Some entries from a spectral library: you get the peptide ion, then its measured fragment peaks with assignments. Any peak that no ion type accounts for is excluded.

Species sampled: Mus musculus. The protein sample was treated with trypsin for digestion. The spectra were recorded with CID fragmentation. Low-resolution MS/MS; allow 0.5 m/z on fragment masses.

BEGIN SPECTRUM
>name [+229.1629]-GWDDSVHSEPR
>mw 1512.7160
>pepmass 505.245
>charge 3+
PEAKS
175.20 | 4 (y1); 255.15 | 3 (y2-NH3); 272.21 | 66 (y2); 313.32 | 25 (y5++); 362.69 | 3 (y6++); 406.35 | 21 (y7++);
463.66 | 23 (y8++); 473.38 | 10 (b2); 474.41 | 3 (b2 13C); 488.47 | 56 (y4); 499.33 | 77 (prec-H2O+++); 513.58 | 11 (b7++);
557.29 | 7 (b8++); 588.27 | 18 (b3); 612.78 | 46 (b9-H2O++); 621.88 | 100 (b9++); 625.29 | 16 (y5); 626.45 | 4 (y5 13C);
703.23 | 16 (b4); 704.20 | 4 (b4 13C); 790.26 | 7 (b5); 889.29 | 17 (b6); 890.30 | 4 (b6 13C)
END SPECTRUM
P(correct): 0.99